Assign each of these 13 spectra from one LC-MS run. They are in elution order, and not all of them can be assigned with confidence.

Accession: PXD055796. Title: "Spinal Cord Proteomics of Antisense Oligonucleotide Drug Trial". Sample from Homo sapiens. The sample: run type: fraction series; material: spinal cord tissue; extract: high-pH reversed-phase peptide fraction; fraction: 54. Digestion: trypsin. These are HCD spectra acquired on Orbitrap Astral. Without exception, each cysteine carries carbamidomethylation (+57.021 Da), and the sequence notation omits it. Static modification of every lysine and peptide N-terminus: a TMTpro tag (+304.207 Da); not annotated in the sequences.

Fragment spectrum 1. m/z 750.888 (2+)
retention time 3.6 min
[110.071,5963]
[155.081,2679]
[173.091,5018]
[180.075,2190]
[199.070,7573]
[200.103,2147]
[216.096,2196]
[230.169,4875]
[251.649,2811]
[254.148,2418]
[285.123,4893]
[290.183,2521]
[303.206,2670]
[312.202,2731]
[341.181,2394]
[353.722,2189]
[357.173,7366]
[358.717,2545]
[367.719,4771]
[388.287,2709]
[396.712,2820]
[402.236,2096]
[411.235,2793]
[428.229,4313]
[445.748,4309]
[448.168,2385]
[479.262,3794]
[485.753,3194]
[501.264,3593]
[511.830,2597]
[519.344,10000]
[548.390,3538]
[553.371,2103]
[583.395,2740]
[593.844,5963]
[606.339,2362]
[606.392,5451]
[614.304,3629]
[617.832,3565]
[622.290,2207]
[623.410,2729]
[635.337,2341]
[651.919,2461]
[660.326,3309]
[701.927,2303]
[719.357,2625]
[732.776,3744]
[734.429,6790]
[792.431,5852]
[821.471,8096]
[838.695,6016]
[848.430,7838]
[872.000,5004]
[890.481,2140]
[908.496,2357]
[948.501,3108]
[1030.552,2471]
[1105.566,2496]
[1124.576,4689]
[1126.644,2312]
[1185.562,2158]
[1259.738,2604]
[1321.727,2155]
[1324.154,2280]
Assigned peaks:
  519.344 b_2
  734.429 b_4
  821.471 b_5
  908.496 b_6
  1124.576 b_8
  890.481 b_6-H2O
Matches:
  TLSQSSESGTLS: tentative, 60%
Precursor neutral mass: 1499.761 Da

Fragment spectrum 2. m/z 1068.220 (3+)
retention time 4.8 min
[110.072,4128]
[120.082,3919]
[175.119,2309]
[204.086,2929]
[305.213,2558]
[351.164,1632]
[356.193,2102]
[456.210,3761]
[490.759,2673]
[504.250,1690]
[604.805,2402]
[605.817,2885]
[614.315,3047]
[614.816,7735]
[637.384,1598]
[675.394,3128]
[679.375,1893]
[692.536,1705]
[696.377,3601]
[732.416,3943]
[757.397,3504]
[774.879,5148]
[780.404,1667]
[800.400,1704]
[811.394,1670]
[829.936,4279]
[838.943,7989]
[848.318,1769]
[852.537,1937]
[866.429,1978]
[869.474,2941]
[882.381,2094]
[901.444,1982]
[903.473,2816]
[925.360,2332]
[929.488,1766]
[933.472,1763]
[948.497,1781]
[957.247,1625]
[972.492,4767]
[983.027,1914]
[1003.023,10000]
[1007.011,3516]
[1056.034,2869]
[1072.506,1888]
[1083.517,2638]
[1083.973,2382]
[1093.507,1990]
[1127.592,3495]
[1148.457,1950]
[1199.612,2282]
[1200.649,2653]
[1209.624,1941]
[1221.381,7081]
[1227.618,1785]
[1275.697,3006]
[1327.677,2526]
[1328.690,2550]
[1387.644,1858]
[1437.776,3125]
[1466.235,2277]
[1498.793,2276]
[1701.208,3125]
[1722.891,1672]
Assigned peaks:
  175.119 y_1
  800.400 y_8
  901.444 y_9
  972.492 y_10
  1199.612 y_12
  1327.677 y_13
  675.394 b_4
  732.416 b_5
  869.474 b_6
  1227.618 b_9
  614.315 b_9 2+
  1437.776 b_11
  838.943 b_14 2+
  1083.517 y_11-NH3
  490.759 b_7-H2O 2+
  1209.624 b_9-H2O
  829.936 b_14-H2O 2+
  929.488 b_16-H2O 2+
  356.193 int(QVQ)
  456.210 int(EQTP)
  110.072 imm. H
  305.213 cleaved tag
  1328.690 y_13 isotope
Matches:
  AEGLGHEQTPLPAAQAQVQATGPEAGR(+0.98)GR: tentative, 40%
Precursor neutral mass: 3201.638 Da

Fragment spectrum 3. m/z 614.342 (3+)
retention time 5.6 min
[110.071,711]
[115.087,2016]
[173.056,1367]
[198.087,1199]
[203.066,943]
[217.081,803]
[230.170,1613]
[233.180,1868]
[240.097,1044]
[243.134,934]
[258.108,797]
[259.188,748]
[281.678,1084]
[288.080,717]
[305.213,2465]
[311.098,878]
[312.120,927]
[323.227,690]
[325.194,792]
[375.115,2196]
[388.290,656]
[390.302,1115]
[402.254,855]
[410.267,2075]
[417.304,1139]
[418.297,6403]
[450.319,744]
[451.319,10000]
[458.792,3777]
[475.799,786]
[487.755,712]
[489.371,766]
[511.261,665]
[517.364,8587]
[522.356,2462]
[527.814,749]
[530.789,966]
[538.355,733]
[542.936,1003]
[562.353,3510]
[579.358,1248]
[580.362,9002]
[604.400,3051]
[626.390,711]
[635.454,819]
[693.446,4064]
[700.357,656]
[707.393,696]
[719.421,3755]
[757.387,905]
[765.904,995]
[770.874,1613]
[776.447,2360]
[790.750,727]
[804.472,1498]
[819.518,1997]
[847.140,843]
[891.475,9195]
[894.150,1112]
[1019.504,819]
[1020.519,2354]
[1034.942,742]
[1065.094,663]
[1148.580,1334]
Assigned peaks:
  451.319 y_1
  580.362 y_2
  693.446 y_3
  418.297 b_1
  517.364 b_2
  604.400 b_3
  719.421 b_4
  776.447 b_5
  891.475 b_6
  1020.519 b_7
  1148.580 b_8
  562.353 y_2-H2O
  281.678 y_2-H2O 2+
  804.472 y_4-NH3
  402.254 y_4-H2O 2+
  390.302 a_1
  489.371 a_2
  173.056 int(N(+0.98)G)
  203.066 int(SN(+0.98))
  240.097 int(EQ-H2O)
  243.134 int(LE)
  258.108 int(EQ)
  288.080 int(N(+0.98)GD)
  375.115 int(SN(+0.98)GD)
  305.213 cleaved tag
Matches:
  IVSN(+0.98)GDEQLEK: firm, 99%
Formula: C67[13C]14H135N15[15N]4O28 | Monoisotopic mass: 1840.0075 Da | Intensity explained: 65% | Precursor neutral mass: 1840.004 Da

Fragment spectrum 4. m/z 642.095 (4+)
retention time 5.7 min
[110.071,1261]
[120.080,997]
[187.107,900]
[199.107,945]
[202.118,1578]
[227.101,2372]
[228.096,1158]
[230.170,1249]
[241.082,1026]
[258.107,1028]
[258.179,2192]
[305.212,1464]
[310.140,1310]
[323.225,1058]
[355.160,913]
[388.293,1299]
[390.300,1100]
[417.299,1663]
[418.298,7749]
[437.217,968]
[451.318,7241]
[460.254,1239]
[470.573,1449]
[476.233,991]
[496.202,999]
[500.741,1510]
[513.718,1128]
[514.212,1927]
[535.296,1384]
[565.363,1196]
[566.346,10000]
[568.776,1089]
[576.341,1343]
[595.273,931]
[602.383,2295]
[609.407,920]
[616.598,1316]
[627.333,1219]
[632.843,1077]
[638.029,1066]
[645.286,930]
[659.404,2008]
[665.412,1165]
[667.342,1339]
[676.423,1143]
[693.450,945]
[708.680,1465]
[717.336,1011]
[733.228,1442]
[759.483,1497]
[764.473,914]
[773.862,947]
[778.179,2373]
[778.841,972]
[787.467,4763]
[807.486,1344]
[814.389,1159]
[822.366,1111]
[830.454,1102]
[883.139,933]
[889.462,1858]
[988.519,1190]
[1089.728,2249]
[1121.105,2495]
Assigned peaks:
  451.318 y_1
  566.346 y_2
  665.412 y_3
  418.298 b_1
  602.383 b_3
  659.404 b_4
  787.467 b_5
  390.300 a_1
  355.160 int(QPE)
  514.212 int(PETAD)
  305.212 cleaved tag
Matches:
  IPSGQPETADVSREQ(+0.98)VDK: tentative, 60%
  IPSGQPETADVSREQVDK selected as M+1: speculative, 15%
  IPSGQ(+0.98)PETADVSREQVDK: speculative, 5%
The extra dalton could be deamidation or an isotope peak.
Precursor neutral mass: 2564.351 Da

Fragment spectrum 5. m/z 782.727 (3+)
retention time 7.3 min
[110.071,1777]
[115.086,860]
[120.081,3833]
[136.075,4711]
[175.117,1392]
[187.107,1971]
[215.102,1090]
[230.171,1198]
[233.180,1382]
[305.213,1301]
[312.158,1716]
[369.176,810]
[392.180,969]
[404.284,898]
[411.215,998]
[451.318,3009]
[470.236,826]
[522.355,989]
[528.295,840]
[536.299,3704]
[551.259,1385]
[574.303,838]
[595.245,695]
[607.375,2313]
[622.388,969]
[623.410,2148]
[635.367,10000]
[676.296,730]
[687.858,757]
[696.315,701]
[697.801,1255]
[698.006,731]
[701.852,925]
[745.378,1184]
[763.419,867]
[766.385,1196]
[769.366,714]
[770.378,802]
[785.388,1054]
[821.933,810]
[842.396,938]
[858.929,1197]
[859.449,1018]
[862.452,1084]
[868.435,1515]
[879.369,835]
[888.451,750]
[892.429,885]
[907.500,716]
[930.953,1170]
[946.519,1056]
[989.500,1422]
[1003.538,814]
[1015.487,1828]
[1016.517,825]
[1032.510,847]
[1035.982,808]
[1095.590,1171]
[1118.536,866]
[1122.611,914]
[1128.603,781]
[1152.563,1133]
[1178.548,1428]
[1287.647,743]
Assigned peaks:
  175.117 y_1
  574.303 y_5
  1032.510 y_9
  536.299 b_3
  635.367 b_4
  946.519 b_7
  1003.538 b_8
  785.388 y_7-NH3
  1015.487 y_9-NH3
  1178.548 y_10-NH3
  607.375 a_4
  369.176 int(PVDG)
  120.081 imm. F
  136.075 imm. Y
  305.213 cleaved tag
Matches:
  SSGVPVDGFYTEEVRQ(+0.98)GGR selected as M+1: tentative, 50%
Precursor neutral mass: 2345.159 Da (M+1 peak)

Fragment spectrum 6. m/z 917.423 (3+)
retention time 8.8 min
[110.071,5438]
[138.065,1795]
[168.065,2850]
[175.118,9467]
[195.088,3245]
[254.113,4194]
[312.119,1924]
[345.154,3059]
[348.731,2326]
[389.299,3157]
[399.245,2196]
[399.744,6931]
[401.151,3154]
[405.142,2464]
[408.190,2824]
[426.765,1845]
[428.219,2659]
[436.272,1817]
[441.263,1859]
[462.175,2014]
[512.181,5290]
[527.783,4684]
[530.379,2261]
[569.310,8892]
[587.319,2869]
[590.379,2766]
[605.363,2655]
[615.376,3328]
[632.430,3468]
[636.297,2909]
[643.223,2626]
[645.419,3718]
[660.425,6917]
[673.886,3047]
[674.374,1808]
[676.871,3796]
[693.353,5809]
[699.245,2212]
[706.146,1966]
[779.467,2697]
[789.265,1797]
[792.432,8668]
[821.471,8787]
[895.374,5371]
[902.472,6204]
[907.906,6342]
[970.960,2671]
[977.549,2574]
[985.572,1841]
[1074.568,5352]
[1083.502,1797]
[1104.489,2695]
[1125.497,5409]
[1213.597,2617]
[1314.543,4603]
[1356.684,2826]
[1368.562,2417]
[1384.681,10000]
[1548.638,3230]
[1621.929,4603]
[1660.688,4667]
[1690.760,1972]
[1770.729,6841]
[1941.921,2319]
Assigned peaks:
  175.118 y_1
  693.353 y_5
  792.432 y_6
  1314.543 y_10
  1548.638 y_12
  660.425 b_3
  399.245 b_4 2+
  1368.562 y_11-NH3
  1660.688 y_13-NH3
  779.467 b_4-H2O
  527.783 b_6-H2O 2+
  632.430 a_3
  405.142 int(M(+15.99)QE)
  110.071 imm. H
  399.744 b_4 2+ isotope
Matches:
  LIEHM(+15.99)QEYACSCDVEEIFR selected as M+1: fair, 80%
Precursor neutral mass: 2749.247 Da (M+1 peak)

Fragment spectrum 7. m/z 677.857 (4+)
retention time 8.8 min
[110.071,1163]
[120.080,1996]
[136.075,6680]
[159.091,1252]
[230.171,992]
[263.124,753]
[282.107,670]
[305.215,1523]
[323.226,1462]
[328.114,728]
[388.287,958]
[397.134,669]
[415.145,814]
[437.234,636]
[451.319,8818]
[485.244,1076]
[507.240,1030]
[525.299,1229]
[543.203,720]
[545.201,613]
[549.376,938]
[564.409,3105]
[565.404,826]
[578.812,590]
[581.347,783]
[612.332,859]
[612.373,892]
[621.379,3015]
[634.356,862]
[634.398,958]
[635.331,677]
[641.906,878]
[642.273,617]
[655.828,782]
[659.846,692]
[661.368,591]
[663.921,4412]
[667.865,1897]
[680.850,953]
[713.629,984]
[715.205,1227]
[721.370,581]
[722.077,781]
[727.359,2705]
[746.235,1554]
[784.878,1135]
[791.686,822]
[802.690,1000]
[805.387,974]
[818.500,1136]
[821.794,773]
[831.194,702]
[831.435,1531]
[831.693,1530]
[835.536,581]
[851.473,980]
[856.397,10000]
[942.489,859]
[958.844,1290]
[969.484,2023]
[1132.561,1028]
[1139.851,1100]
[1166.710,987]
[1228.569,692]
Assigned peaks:
  451.319 y_1
  564.409 y_2
  835.536 y_4
  525.299 b_2
  612.332 b_3
  727.359 b_4
  856.397 b_5
  969.484 b_6
  1132.561 b_7
  818.500 y_4-NH3
  680.850 y_9-NH3 2+
  328.114 int(PDD)
  415.145 int(PDDS)
  543.203 int(PDDSQ)
  136.075 imm. Y
  305.215 cleaved tag
Matches:
  GYSDEIYVVPDDSQN(+0.98)RIK selected as M+1: fair, 80%
Precursor neutral mass: 2707.399 Da (M+1 peak)

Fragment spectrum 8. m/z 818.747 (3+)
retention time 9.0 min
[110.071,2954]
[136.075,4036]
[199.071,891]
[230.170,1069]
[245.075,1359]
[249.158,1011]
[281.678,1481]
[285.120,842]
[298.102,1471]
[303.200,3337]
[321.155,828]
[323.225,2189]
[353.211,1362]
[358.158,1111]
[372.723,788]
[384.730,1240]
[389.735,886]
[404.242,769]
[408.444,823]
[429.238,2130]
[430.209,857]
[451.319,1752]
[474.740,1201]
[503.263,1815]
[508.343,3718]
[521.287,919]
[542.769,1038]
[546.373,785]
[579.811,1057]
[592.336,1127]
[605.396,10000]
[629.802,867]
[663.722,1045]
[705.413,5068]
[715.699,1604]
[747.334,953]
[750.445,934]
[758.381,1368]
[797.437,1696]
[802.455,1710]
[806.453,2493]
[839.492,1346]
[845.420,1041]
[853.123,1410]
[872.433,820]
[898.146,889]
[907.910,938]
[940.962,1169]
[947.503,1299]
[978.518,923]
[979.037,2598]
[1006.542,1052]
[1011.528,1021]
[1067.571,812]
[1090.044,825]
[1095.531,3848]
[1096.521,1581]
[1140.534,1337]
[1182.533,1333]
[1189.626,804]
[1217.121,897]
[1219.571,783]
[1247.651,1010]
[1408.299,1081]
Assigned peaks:
  451.319 y_1
  508.343 y_2
  605.396 y_3
  303.200 y_3 2+
  384.730 y_4 2+
  839.492 y_5
  521.287 b_2
  592.336 b_3
  705.413 b_4
  806.453 b_5
  1095.531 b_7
  750.445 y_4-H2O
  358.158 int(LDE)
  136.075 imm. Y
Matches:
  ESAITCEYLDEAYPGK: firm, 99%
Formula: C96[13C]14H170N20[15N]4O36S | Monoisotopic mass: 2453.2281 Da | Intensity explained: 40% | Precursor neutral mass: 2453.219 Da | Specificity: one end was not made by the enzyme

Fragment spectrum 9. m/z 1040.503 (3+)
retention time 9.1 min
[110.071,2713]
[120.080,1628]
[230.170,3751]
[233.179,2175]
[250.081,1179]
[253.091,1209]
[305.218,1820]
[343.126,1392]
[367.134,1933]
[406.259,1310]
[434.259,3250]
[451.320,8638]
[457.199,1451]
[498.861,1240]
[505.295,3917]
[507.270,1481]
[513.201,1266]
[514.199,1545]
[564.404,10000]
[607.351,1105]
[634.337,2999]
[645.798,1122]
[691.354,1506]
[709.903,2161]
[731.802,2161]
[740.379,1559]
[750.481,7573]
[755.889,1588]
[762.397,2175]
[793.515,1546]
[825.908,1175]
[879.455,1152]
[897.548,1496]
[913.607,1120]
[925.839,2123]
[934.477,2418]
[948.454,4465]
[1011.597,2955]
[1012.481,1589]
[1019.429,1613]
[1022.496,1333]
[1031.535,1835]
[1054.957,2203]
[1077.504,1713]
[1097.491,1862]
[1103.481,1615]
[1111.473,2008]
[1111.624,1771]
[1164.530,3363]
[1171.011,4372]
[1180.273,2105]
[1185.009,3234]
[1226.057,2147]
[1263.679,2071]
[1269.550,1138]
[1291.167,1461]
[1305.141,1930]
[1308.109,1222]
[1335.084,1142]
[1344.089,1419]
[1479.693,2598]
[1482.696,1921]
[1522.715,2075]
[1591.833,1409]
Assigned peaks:
  451.320 y_1
  564.404 y_2
  750.481 y_3
  897.548 y_4
  1011.597 y_5
  1263.679 y_7
  934.477 y_13 2+
  434.259 b_1
  505.295 b_2
  634.337 b_3
  691.354 b_4
  762.397 b_5
  948.454 b_7
  1077.504 b_8
  1164.530 b_9
  1111.473 b_19 2+
  1185.009 b_20 2+
  1012.481 y_15-H2O 2+
  1269.550 b_21-NH3 2+
  406.259 a_1
  253.091 int(HN(+0.98))
  367.134 int(HN(+0.98)N)
  110.071 imm. H
  120.080 imm. F
Matches:
  EAEGAGEESSGVDTMTHN(+0.98)NFWLK selected as M+1: good, 85%
Formula: C122[13C]14H206N30[15N]4O47S | Monoisotopic mass: 3117.4846 Da | Intensity explained: 52% | Precursor neutral mass: 3118.487 Da (M+1 peak)

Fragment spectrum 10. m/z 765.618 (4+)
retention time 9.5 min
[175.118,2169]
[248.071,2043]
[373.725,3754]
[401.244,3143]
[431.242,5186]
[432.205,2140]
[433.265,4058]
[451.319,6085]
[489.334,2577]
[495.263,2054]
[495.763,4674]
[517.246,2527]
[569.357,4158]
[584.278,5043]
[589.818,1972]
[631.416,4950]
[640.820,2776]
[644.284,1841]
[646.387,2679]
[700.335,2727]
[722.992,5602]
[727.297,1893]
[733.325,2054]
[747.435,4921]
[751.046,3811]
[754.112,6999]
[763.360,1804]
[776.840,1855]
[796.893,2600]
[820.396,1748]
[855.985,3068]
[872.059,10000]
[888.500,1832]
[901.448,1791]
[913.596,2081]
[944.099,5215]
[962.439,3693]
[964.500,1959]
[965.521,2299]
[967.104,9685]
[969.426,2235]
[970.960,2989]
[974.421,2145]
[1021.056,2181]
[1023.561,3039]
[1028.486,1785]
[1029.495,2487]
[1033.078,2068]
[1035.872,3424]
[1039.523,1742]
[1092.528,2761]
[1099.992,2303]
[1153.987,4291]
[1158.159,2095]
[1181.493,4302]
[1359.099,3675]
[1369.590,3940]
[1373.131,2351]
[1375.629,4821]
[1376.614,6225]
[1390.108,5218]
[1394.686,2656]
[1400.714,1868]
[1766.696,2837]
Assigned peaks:
  451.319 y_1
  1394.686 y_9
  970.960 y_14 2+
  1099.992 y_16 2+
  631.416 b_3
  373.725 b_4 2+
  431.242 b_5 2+
  495.763 b_6 2+
  733.325 b_10 2+
  776.840 b_11 2+
  962.439 y_14-NH3 2+
  974.421 b_14-H2O 2+
  1153.987 b_17-H2O 2+
Matches:
  LRGDDEEGECSIDYVEMAVNK + a sodium ion in place of a proton (+21.982 Da) (site open): tentative, 40%
Precursor neutral mass: 3058.443 Da

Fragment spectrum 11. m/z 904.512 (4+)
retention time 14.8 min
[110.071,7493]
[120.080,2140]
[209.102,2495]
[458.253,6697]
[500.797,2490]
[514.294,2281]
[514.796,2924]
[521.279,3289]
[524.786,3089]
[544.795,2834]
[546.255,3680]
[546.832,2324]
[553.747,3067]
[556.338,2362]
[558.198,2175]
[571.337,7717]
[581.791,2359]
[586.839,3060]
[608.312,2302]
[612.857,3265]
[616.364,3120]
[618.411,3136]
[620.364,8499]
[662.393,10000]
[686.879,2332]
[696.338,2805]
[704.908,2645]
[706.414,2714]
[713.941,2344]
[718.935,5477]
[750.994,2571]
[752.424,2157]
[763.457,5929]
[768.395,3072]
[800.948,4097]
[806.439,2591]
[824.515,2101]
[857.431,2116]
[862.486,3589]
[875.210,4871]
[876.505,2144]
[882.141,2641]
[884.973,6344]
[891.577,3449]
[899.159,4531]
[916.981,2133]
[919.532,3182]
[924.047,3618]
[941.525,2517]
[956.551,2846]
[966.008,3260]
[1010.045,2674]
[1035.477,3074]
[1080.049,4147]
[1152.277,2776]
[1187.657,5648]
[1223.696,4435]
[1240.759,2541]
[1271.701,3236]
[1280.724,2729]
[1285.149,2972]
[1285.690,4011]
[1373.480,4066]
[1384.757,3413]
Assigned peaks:
  956.551 y_6
  1223.696 y_9
  800.948 y_12 2+
  884.973 y_14 2+
  941.525 y_15 2+
  1010.045 y_16 2+
  618.411 b_3
  458.253 b_5 2+
  514.796 b_6 2+
  571.337 b_7 2+
  1240.759 b_8
  763.457 b_11 2+
  924.047 b_14 2+
  616.364 b_14 3+
  1280.724 b_21 2+
  662.393 y_3-NH3
  718.935 b_10-H2O 2+
  1187.657 b_19-H2O 2+
  1271.701 b_21-H2O 2+
  209.102 int(AH)
  546.255 int(PAEFT)
  110.071 imm. H
  120.080 imm. F
Matches:
  LLSHCLLVTLAAHLPAEFTPAVHAS(-18.01)LDK: speculative, 20%
  LLSHCLLVTLAAHLPAEFTPAVHASLD(-18.01)K: speculative, 20%
The site of the modification is ambiguous.
Precursor neutral mass: 3614.019 Da

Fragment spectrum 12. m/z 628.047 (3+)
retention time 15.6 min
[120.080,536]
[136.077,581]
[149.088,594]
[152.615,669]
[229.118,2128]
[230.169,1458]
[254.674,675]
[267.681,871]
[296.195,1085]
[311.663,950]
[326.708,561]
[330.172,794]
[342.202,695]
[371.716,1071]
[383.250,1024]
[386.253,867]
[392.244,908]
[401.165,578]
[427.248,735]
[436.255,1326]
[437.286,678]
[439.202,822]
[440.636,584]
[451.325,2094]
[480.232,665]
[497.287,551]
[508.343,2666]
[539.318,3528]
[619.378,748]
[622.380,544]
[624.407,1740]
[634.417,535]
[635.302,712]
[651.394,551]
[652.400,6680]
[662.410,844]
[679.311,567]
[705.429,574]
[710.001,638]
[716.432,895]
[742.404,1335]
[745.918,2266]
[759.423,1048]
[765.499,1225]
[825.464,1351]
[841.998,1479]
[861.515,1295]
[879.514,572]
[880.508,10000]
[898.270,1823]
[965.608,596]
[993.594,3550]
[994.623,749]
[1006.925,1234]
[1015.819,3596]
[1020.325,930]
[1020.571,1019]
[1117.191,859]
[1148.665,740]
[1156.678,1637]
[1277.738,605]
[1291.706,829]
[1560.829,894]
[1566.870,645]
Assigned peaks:
  451.325 y_1
  508.343 y_2
  254.674 y_2 2+
  296.195 y_3 2+
  662.410 y_4
  392.244 b_1
  539.318 b_2
  652.400 b_3
  880.508 b_5
  993.594 b_6
  759.423 y_5-NH3
  624.407 a_3
  622.380 parent-NH3 3+
  229.118 int(LD)
  342.202 int(LLD)
  120.080 imm. F
Matches:
  SFLLDLLNAT(-18.01)GK: good, 90%
Formula: C75[13C]14H146N16[15N]4O23 | Monoisotopic mass: 1881.1221 Da | Intensity explained: 46% | Precursor neutral mass: 1881.119 Da

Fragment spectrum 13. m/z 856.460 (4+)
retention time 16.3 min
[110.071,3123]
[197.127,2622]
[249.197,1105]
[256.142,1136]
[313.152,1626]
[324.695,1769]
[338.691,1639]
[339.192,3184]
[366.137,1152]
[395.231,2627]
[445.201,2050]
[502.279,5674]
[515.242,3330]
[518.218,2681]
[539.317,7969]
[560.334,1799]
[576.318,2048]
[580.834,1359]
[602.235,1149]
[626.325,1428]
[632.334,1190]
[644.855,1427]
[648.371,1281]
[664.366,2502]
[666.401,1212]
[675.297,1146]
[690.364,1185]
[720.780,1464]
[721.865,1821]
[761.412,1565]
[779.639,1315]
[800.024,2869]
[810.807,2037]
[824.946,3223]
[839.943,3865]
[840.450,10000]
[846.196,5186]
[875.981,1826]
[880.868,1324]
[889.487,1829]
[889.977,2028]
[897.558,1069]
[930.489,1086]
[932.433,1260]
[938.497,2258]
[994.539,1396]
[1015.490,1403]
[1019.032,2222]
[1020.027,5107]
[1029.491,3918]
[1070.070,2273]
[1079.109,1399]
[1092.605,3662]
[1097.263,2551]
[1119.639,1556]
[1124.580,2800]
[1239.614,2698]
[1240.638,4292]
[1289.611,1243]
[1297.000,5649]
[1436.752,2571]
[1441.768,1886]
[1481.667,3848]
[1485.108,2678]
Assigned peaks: none
Matches: unknown
Precursor neutral mass: 3421.811 Da